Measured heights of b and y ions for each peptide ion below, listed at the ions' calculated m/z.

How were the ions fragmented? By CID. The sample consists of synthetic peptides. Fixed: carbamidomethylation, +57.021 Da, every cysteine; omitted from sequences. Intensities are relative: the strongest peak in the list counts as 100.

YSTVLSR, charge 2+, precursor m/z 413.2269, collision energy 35
237.655:5 y4 2+, 251.103:46 b2, 262.151:15 y2, 288.179:2 y5 2+
352.150:2 b3, 375.235:54 y3, 451.219:7 b4, 474.303:29 y4
564.303:5 b5, 575.351:100 y5, 662.383:15 y6

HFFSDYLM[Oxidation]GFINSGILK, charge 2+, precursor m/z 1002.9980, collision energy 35
285.135:19 b2, 430.302:10 y4, 432.203:13 b3, 517.334:16 y5
519.235:6 b4, 631.377:45 y6, 634.262:55 b5, 744.461:45 y7
788.350:3 b13 2+, 797.325:35 b6, 816.861:3 b14 2+, 873.403:10 b15 2+
891.530:19 y8, 910.409:61 b7, 934.469:16 y16 2+, 948.551:100 y9
1057.445:45 b8, 1095.587:58 y10, 1114.466:13 b9, 1208.671:45 y11
1261.535:39 b10, 1371.734:65 y12, 1374.619:39 b11, 1486.761:16 y13
1488.662:16 b12, 1573.793:48 y14, 1575.694:23 b13, 1632.715:6 b14
1720.861:71 y15, 1745.799:16 b15, 1858.883:10 b16, 1867.930:6 y16

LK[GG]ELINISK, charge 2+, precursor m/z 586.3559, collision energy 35
234.145:13 y2, 344.224:3 y6 2+, 347.229:7 y3, 356.229:22 b2
413.245:4 b6 2+, 461.272:29 y4, 469.787:6 b7 2+, 485.272:21 b3
513.303:5 b8 2+, 529.814:50 y8 2+, 574.356:25 y5, 598.356:10 b4
687.440:26 y6, 711.440:19 b5, 816.483:100 y7, 825.483:9 b6
938.567:17 b7, 1025.599:8 b8, 1058.620:2 y8

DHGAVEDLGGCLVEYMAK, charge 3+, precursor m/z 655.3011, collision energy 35
218.150:6 y2, 240.614:3 b5 2+, 310.115:1 b3, 349.190:13 y3
370.686:1 y6 2+, 381.152:4 b4, 419.190:6 b8 2+, 427.228:30 y7 2+
447.701:9 b9 2+, 476.212:8 b10 2+, 480.220:6 b5, 507.243:12 y8 2+
512.254:40 y4, 535.754:14 y9 2+, 556.227:49 b11 2+, 564.265:23 y10 2+
609.263:18 b6, 612.769:55 b12 2+, 620.807:14 y11 2+, 641.296:100 y5
662.304:9 b13 2+, 678.320:5 y12 2+, 724.290:21 b7, 726.825:43 b14 2+
740.365:82 y6, 742.842:8 y13 2+, 792.376:4 y14 2+, 808.357:45 b15 2+
827.894:3 y15 2+, 837.374:22 b8, 853.449:34 y7, 856.405:5 y16 2+
873.877:68 b16 2+, 894.395:10 b9, 909.395:66 b17 2+, 924.935:5 y17 2+
951.417:9 b10, 1013.479:10 y8, 1070.501:9 y9, 1111.447:8 b11
1127.522:14 y10, 1224.531:4 b12

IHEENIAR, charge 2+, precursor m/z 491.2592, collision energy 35
175.119:1 y1, 246.156:2 y2, 251.150:43 b2, 380.193:11 b3
434.717:100 y7 2+, 473.283:15 y4, 509.235:2 b4, 602.326:15 y5
731.368:89 y6, 736.362:2 b6, 807.400:2 b7, 868.427:1 y7

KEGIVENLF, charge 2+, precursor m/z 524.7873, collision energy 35
166.086:29 y1, 258.145:5 b2, 279.170:9 y2, 385.706:7 b7 2+
393.213:6 y3, 428.250:91 b4, 442.248:42 b8 2+, 527.319:14 b5
621.324:25 y5, 656.361:20 b6, 770.404:33 b7, 791.430:2 y7
883.488:100 b8

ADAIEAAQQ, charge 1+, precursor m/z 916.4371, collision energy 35
346.172:2 y3, 371.193:1 b4, 417.209:6 y4, 500.235:5 b5
546.252:7 y5, 571.272:21 b6, 642.309:44 b7, 659.336:7 y6
730.373:3 y7, 770.368:100 b8

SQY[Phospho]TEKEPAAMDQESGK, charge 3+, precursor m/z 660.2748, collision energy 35
216.098:6 b2, 291.166:5 y3, 397.671:3 y7 2+, 409.160:1 b6 2+
420.209:4 y4, 433.190:3 y8 2+, 459.128:16 b3, 468.708:1 y9 2+
473.681:9 b7 2+, 517.235:78 y10 2+, 522.208:7 b8 2+, 548.267:13 y5
557.726:15 b9 2+, 560.175:5 b4, 581.756:3 y11 2+, 593.245:21 b10 2+
645.803:10 y12 2+, 663.294:3 y6, 689.218:8 b5, 710.325:3 y13 2+
716.279:4 b12 2+, 760.849:20 y14 2+, 780.308:1 b13 2+, 794.335:33 y7
817.313:6 b6, 844.829:3 b14 2+, 865.372:33 y8, 882.363:100 y15 2+
888.345:2 b15 2+, 916.856:1 b16 2+, 936.409:7 y9, 946.355:21 b7
1033.462:15 y10, 1043.408:2 b8, 1114.445:3 b9, 1162.505:1 y11
1185.482:2 b10

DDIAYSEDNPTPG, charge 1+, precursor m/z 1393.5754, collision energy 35
485.235:4 y5, 578.246:7 b5, 600.262:2 y6, 665.278:3 b6
729.305:4 y7, 794.320:5 b7, 816.337:21 y8, 909.347:7 b8
979.400:13 y9, 1023.390:66 b9, 1050.438:7 y10, 1120.443:7 b10
1163.521:3 y11, 1221.491:100 b11, 1318.543:3 b12

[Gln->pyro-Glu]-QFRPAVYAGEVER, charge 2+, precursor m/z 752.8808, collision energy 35
259.108:1 b2, 304.162:1 y2, 341.687:3 b6 2+, 403.230:25 y3
415.209:22 b3, 423.219:1 b7 2+, 487.248:1 b9 2+, 532.273:2 y4
545.780:4 y10 2+, 583.299:26 b5, 589.294:11 y5, 623.831:7 y11 2+
660.331:14 y6, 665.825:2 b12 2+, 682.367:13 b6, 697.365:9 y12 2+
823.394:35 y7, 845.430:9 b7, 916.468:11 b8, 922.463:100 y8
973.489:10 b9, 993.500:5 y9, 1090.553:55 y10, 1102.532:76 b10
1201.600:10 b11, 1330.643:29 b12

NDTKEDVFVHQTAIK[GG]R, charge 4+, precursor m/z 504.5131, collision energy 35
175.119:1 y1, 230.077:8 b2, 265.674:4 y3 2+, 301.193:1 y4 2+
352.148:3 b6 2+, 356.209:2 y8 3+, 401.682:8 b7 2+, 405.232:25 y9 3+
415.746:5 y6 2+, 417.257:16 y2, 438.542:22 b11 3+, 472.225:11 b12 3+
475.217:8 b8 2+, 476.597:11 y11 3+, 484.275:23 y7 2+, 495.904:67 b13 3+
519.611:4 y12 3+, 524.751:4 b9 2+, 530.341:18 y3, 533.809:23 y8 2+
562.309:7 y13 3+, 593.280:3 b10 2+, 595.992:100 y14 3+, 601.378:6 y4
607.344:99 y9 2+, 614.311:2 b15 3+, 634.334:60 y15 3+, 657.310:9 b11 2+
702.426:3 y5, 703.289:9 b6, 707.833:3 b12 2+, 714.391:4 y11 2+
743.352:10 b13 2+, 778.913:3 y12 2+, 799.894:2 b14 2+, 802.358:6 b7
830.484:2 y6